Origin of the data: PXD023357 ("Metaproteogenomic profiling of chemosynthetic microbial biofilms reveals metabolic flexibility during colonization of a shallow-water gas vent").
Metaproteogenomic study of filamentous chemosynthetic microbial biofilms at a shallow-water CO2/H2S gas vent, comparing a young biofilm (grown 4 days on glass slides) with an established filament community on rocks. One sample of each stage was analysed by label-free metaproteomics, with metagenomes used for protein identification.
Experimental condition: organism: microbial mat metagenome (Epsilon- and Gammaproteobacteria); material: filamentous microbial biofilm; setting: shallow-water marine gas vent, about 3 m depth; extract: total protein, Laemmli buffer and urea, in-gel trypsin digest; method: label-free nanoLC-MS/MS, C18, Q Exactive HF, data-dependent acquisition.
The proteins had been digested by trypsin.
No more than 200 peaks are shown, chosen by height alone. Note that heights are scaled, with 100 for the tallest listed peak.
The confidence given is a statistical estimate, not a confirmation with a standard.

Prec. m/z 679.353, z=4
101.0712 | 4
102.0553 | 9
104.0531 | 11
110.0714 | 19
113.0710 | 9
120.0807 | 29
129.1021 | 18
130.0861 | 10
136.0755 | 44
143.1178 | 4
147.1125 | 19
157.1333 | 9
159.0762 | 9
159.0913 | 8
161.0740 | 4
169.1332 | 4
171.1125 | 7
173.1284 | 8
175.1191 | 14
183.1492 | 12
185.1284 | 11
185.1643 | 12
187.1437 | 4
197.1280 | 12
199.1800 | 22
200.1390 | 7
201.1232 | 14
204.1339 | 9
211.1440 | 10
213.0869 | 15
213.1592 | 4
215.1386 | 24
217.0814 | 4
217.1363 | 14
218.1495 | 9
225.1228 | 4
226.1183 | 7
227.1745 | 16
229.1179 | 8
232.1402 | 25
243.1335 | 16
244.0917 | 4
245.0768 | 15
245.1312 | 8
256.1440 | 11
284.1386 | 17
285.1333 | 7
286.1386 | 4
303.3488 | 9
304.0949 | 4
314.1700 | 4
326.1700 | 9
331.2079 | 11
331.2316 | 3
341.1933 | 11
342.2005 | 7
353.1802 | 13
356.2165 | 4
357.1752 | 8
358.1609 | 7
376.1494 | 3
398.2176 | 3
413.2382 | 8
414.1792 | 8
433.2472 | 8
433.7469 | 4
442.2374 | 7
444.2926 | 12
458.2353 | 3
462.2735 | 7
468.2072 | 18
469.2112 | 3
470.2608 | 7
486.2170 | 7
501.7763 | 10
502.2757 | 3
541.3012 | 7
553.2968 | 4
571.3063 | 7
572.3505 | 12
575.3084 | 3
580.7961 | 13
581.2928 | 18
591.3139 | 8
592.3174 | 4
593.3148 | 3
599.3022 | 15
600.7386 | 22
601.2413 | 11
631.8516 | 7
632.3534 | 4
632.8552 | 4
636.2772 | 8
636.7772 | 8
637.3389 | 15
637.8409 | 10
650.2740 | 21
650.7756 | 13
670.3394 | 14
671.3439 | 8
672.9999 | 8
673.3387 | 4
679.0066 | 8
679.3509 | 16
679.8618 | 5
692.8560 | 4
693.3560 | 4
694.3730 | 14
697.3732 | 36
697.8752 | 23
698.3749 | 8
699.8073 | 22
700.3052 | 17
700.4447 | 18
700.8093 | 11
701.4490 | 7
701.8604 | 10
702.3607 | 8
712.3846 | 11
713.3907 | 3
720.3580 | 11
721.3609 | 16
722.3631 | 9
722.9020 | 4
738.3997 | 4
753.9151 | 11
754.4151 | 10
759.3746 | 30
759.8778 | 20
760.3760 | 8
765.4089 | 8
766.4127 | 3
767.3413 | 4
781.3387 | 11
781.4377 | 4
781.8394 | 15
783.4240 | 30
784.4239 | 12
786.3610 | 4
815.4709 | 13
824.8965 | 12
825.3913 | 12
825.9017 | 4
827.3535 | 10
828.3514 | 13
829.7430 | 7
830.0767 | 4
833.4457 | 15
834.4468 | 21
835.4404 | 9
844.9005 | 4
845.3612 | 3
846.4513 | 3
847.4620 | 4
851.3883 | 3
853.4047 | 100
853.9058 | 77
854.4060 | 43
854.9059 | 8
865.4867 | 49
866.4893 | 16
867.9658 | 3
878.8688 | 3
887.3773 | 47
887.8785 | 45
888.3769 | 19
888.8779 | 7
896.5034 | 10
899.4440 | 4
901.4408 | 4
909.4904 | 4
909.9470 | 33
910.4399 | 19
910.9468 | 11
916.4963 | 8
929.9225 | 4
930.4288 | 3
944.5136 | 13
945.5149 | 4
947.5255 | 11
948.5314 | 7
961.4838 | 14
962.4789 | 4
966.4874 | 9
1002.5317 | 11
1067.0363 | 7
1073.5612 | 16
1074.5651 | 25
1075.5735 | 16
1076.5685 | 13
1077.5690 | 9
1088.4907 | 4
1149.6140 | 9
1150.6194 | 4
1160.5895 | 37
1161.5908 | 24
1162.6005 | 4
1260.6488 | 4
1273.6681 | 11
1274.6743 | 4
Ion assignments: no ion series assigned
Peptide call: unknown
Neutral mass: 2713.383 Da